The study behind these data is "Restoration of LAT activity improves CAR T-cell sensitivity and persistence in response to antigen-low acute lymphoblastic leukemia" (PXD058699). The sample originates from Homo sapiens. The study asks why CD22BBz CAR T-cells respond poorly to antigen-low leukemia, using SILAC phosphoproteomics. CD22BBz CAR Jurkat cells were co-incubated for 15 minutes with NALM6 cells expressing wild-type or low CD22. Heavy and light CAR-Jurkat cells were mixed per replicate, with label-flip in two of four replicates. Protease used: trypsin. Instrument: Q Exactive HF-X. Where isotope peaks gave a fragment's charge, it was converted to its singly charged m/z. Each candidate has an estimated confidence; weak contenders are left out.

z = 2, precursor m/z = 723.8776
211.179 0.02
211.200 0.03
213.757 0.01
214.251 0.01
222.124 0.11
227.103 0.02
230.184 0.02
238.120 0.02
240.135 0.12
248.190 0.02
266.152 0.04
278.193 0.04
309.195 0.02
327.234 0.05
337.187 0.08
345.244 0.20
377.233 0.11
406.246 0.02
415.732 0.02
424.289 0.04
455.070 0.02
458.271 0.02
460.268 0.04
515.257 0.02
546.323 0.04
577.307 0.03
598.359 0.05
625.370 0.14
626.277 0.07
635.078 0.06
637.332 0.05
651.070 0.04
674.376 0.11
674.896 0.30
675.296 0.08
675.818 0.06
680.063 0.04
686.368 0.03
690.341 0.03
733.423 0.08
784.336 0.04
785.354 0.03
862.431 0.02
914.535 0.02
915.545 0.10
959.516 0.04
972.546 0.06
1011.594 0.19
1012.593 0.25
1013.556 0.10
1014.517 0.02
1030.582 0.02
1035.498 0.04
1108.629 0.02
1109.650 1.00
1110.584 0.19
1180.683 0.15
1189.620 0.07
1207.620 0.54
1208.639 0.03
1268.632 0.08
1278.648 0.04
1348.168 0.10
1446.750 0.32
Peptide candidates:
  APAPPPK(+4)PET(ph)PEK(+4)	99%
Backbone bonds with an ion: 5 of 12 | Protein match: Proline-rich protein 12 (PRR12, Q9ULL5) | Location: 1696-1708 | Species: Homo sapiens
Fragment assignments: {"377.233": "y3", "784.336": "y6", "1110.584": "y9", "1207.620": "y10", "1278.648": "y11", "240.135": "b3", "337.187": "b4", "460.268": "y4-H3PO4", "686.368": "y6-H3PO4", "915.545": "y8-H3PO4", "458.271": "y8-H3PO4++", "1012.593": "y9-H3PO4", "1109.650": "y10-H3PO4", "1189.620": "y10-H2O", "1180.683": "y11-H3PO4", "222.124": "b3-H2O", "972.546": "b10-H3PO4", "674.896": "prec-H3PO4++", "1446.750": "prec", "227.103": "int PE", "266.152": "int PAP", "327.234": "int PPK(+4)", "424.289": "int PPPK(+4)"}